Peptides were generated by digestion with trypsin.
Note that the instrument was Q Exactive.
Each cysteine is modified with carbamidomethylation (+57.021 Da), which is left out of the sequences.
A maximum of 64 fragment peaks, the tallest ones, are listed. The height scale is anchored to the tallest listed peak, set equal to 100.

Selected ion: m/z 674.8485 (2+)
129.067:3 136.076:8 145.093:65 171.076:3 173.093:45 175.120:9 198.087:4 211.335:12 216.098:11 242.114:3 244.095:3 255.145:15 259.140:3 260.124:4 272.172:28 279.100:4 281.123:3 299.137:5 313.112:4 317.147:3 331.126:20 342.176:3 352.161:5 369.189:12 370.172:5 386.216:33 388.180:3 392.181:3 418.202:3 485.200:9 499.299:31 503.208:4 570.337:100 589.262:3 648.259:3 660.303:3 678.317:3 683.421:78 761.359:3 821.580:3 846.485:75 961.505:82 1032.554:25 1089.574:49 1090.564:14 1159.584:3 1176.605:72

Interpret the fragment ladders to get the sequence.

At charge 2+, a precursor m/z of 674.8485 gives a neutral mass of 1347.682 Da.

Reading the y ions from the C-terminus, with water plus a proton (19.018) as the start:
y1 175.120: +156.102 = R
y2 272.172: +97.052 = P
y3 386.216: +114.044 = N
y4 499.299: +113.083 = L/I
y5 570.337: +71.038 = A
y6 683.421: +113.084 = L/I
y7 846.485: +163.064 = Y
y8 961.505: +115.020 = D
y9 1032.554: +71.049 = A
y10 1089.574: +57.020 = G
y11 1176.605: +87.031 = S
Beyond the last y ion, up to the whole peptide (MH+): 172.08 = a gap that fits A + T (order open)

b fragments, read from the N-terminus, starting with one proton (1.007):
b2 173.093: +172.086 = a gap that fits A + T (order open)
b3 260.124: +87.031 = S
b4 317.147: +57.023 = G
b5 388.180: +71.033 = A
b6 503.208: +115.028 = D

Putting the steps together: {172.086}SGADYLALNPR. This is not a full sequence. L = Leu or Ile.

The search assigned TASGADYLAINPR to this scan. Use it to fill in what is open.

172.086: TA, 172.085 by calculation
Total: 1347.678 Da calculated, 1347.682 Da from the precursor.

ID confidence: 99%
Marked peaks:
y5	570.34
y8	961.51
y6	683.42
y7	846.49
y11	1176.61
y10	1089.57
b2	173.09
y3	386.22
y4	499.30
y2	272.17
y9	1032.55
int(SGAD)	331.13
y2-NH3	255.15
y3-NH3	369.19
int(ASG)	216.10
y1	175.12
b6-H2O	485.20
imm Y	136.08
b4-H2O	299.14
b5-H2O	370.17
b3	260.12
b6	503.21
int(ASG-H2O)	198.09
int(DY)	279.10
b3-H2O	242.11
y11-NH3	1159.58
b7-H2O	648.26
b4	317.15
int(GAD)	244.10
b5	388.18
int(DYL)	392.18
int(GA)	129.07